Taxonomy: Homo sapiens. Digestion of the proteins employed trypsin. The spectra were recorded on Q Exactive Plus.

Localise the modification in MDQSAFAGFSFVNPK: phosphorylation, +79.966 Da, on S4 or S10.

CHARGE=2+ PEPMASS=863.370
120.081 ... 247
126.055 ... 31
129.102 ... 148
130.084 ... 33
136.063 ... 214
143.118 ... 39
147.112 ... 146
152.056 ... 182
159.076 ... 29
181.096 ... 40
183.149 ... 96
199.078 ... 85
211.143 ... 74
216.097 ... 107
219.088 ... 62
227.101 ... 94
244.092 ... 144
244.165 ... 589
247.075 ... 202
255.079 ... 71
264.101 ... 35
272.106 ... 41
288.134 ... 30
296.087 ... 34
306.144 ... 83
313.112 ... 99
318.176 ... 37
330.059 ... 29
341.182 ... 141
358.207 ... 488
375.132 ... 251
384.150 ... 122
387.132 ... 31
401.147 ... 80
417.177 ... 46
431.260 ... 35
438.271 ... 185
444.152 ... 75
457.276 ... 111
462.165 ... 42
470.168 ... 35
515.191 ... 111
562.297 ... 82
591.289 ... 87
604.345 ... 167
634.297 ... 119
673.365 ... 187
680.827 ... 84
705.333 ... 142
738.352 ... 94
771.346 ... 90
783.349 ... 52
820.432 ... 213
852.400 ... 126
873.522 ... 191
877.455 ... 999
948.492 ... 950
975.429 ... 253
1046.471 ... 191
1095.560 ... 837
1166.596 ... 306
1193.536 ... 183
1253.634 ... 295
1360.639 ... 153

S10 is the site: MDQSAFAGFS(+79.97)FVNPK. Agreement with y_8 at 975.429, y_9 at 1046.471 and y_10 at 1193.536 is found for S10 but not for S4.

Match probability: 99%
Interpreted peaks: y_1 at 147.112, y_2 at 244.165, y_3 at 358.207, y_4 at 457.276, y_5 at 604.345, y_6 at 771.346, y_8 at 975.429, y_9 at 1046.471, y_10 at 1193.536, b_2 at 247.075, b_3 at 375.132, b_4 at 462.165, y_1-H2O at 129.102, y_1-NH3 at 130.084, y_3-NH3 at 341.182, y_6-H3PO4 at 673.365, y_7-H3PO4 at 820.432, y_8-H3PO4 at 877.455, y_9-H3PO4 at 948.492, y_10-H3PO4 at 1095.560, y_11-H3PO4 at 1166.596, y_12-H3PO4 at 1253.634, b_4-H2O at 444.152, b_5-H2O at 515.191, int. SA at 159.076, int. QS at 216.097, int. DQ at 244.092, int. SAF-H2O at 288.134, int. SAF at 306.144, F immonium at 120.081